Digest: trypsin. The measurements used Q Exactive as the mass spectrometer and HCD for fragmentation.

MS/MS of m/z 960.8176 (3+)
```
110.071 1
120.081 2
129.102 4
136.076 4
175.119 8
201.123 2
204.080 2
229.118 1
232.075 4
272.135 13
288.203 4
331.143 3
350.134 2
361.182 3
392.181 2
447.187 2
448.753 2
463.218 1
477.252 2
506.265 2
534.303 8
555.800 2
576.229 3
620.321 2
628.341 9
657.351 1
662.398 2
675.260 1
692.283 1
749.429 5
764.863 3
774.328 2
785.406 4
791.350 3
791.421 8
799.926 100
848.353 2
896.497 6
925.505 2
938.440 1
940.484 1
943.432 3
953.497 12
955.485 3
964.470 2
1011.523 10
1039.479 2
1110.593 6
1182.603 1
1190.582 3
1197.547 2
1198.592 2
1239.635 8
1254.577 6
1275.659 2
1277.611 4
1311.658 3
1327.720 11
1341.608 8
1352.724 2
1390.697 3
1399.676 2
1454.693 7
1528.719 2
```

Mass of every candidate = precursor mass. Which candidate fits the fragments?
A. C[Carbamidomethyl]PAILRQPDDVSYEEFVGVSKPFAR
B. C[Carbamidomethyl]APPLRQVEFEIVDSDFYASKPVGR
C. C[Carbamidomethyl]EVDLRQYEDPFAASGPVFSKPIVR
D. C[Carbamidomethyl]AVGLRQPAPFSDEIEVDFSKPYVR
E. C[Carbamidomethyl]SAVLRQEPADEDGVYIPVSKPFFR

D.

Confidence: 99%
Matched peaks:
y1 175.119
y4 534.303
y5 662.398
y6 749.429
y7 896.497
y7^2+ 448.753
y8 1011.523
y8^2+ 506.265
y9 1110.593
y9^2+ 555.800
y10 1239.635
y10^2+ 620.321
y11 1352.724
y16^2+ 964.470
y22^2+ 1275.659
b2 232.075
b3 331.143
b6 657.351
b7 785.406
b9 953.497
b9^2+ 477.252
b13 1399.676
b14 1528.719
b14^2+ 764.863
a2 204.080
a9 925.505
internal FSD 350.134
internal PFSD 447.187
internal PFSDE 576.229
immonium F 120.081
immonium Y 136.076